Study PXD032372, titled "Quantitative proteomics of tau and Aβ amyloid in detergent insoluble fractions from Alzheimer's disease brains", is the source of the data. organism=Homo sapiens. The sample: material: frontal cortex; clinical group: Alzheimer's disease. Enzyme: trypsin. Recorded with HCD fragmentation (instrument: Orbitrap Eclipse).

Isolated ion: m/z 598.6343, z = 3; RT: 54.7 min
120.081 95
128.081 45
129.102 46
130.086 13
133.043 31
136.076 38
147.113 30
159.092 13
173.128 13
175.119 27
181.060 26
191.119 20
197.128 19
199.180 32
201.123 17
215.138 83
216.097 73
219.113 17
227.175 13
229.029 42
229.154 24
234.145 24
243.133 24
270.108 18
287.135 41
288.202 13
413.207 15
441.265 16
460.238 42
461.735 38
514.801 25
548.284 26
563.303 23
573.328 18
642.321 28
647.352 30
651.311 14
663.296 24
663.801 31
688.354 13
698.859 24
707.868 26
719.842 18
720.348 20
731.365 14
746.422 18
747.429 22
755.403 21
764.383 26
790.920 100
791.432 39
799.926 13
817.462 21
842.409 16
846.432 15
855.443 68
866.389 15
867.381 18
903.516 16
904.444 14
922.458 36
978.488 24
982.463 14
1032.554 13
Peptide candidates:
1) EILLSNSDPHDIPESK, almost certain
Error: -1.8 ppm | Matched intensity: 27% | Cleavages seen: 10 of 15 | Protein's organism: Homo sapiens | Residues the ladder does not order: E1-I2, S5-D8, P13-E14
Assignments: [(215.138, "a2"), (129.102, "y1-H2O"), (460.238, "y4"), (461.735, "y8++"), (922.458, "y8"), (663.801, "y12++ M+1"), (147.113, "y1"), (243.133, "b2"), (663.296, "y12++"), (234.145, "y2"), (720.348, "y13++ M+1"), (719.842, "y13++"), (573.328, "y5"), (413.207, "y7++"), (904.444, "y8-H2O"), (688.354, "y6"), (130.086, "y1-NH3")]